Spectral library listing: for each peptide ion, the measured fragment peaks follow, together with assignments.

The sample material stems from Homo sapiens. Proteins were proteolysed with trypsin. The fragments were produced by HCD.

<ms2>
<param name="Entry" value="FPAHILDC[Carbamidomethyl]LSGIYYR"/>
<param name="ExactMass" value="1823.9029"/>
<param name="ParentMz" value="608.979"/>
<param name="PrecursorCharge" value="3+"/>
<mzs>102.0554 110.0716 120.0810 129.1025 130.0865 133.0431 136.0758 143.1179 147.1127 159.0915 171.1124 171.1490 173.1286 175.0864 175.1191 185.1280 185.1647 187.1075 187.1450 199.1806 201.1236 215.1395 217.1342 227.1754 233.1647 258.1445 306.1574 321.1560 338.1824 355.0695 406.2269 419.2403 432.2234 453.2235 463.7308 477.7271 484.2165 501.2458 532.3304 538.3182 566.3093 614.3300 647.3553 671.3514 679.3990 716.3788 740.3943 741.3873 748.4144 758.3831 794.4205 807.3788 813.4241 853.4791 861.5003 863.4420 871.4705 885.4733 920.4663 926.4587 954.4510 960.5660 1067.5345 1211.5898</mzs>
<intensities>4 13 64 10 4 12 25 11 7 9 4 8 7 4 16 5 5 4 5 32 11 4 6 15 5 5 9 7 9 15 7 7 4 6 7 5 4 39 7 6 10 12 8 55 5 4 20 9 20 100 18 8 4 9 9 14 12 6 4 5 25 4 4 4</intensities>
<ion>"" "H immonium" "F immonium" "" "" "C(cam) immonium" "Y immonium" "int. GI-CO" "" "" "int. GI" "" "int. LS-CO" "" "y1" "" "" "" "" "int. IL-CO" "int. LS" "" "a2" "int. IL" "" "int. LSG" "int. PAH" "y2-NH3" "y2" "" "" "int. PAHI" "" "b4" "" "b8++" "y3-NH3" "y3" "" "" "b5" "y4" "int. PAHILD" "y5" "b6" "" "" "" "" "y6" "b7" "" "" "" "" "" "y7" "" "" "a8" "b8" "" "b9" "b11"</ion>
</ms2>
Conf.: secure, 99%

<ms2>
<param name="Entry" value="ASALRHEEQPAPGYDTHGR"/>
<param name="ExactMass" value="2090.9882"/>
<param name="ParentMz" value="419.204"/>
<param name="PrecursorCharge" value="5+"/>
<mzs>147.1126 155.0813 159.0764 175.0718 175.1187 184.4745 185.1651 193.0970 204.1332 212.1022 219.1485 232.1400 234.1444 235.6267 240.0973 241.0818 254.6519 258.1069 270.1429 288.2025 301.4761 318.1447 348.1898 352.1143 369.1402 369.2002 383.2036 401.2123 402.1996 403.1817 432.7200 433.1664 438.7219 443.2016 447.7245 451.2665 451.7085 453.2214 456.2380 469.1718 470.2464 476.2347 489.2458 497.7557 499.2981 502.7460 511.7537 533.2512 560.3002 562.3019 580.3082 585.2723 592.2919 624.2972 636.3561 668.3834 673.3333 691.3423 748.3378 765.4086 788.3415 805.3578 864.4283 894.4402</mzs>
<intensities>8 16 5 3 24 11 3 7 3 7 4 9 9 3 13 3 2 3 4 17 2 4 2 4 7 9 8 5 6 6 4 6 3 2 20 14 41 3 17 3 23 8 2 16 3 5 100 3 2 3 22 22 8 4 6 3 3 5 14 4 3 42 4 15</intensities>
<ion>"" "int. PG" "b2" "" "y1" "" "" "" "" "b3-H2O" "" "y2" "" "y4++" "int. EQ-H2O" "" "" "int. EQ" "" "" "y8+++" "int. PGY" "" "" "" "y3" "b7++" "" "" "y7++" "" "" "b8-H2O++" "y12+++" "b8++" "" "y8++" "y4-NH3" "" "" "y4" "" "" "" "b5" "b9-H2O++" "b9++" "" "" "" "" "y5" "" "" "b6" "" "" "" "y6" "" "" "y7" "" "b8"</ion>
</ms2>
Conf.: secure, 99%

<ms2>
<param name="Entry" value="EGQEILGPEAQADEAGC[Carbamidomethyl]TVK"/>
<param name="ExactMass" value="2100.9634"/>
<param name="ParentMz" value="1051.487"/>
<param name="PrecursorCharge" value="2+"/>
<mzs>186.0878 241.0813 258.1087 297.1203 315.1311 324.9781 338.2104 371.1939 381.1393 383.1967 400.7537 409.1375 426.1605 428.2148 444.1722 493.2455 494.2231 512.2332 529.2623 539.2466 540.2415 541.3009 557.2553 564.2823 635.3179 670.3405 682.3495 709.3511 717.3179 727.3613 764.3626 773.3540 833.3217 879.3954 887.2266 950.4244 1078.4822 1149.5132 1375.6160 1432.2780 1432.6377 1434.6206 1527.7329 1545.7190 1658.7976</mzs>
<intensities>3 2 3 14 11 2 3 3 2 2 2 2 18 3 18 2 3 5 9 10 2 2 18 7 9 6 2 3 2 3 10 2 2 3 2 14 7 17 46 4 100 13 3 44 3</intensities>
<ion>"int. GQ" "" "int. QE" "b3-H2O" "b3" "" "" "int. QEI" "" "" "" "" "b4-H2O" "int. GQEI" "b4" "" "" "" "a5" "b5-H2O" "" "" "b5" "y5" "y6" "b6" "" "b7-H2O" "" "b7" "y7" "" "" "y8" "" "y9" "y10" "y11" "y13" "" "y14" "" "" "y15" "y16"</ion>
</ms2>
Conf.: secure, 99%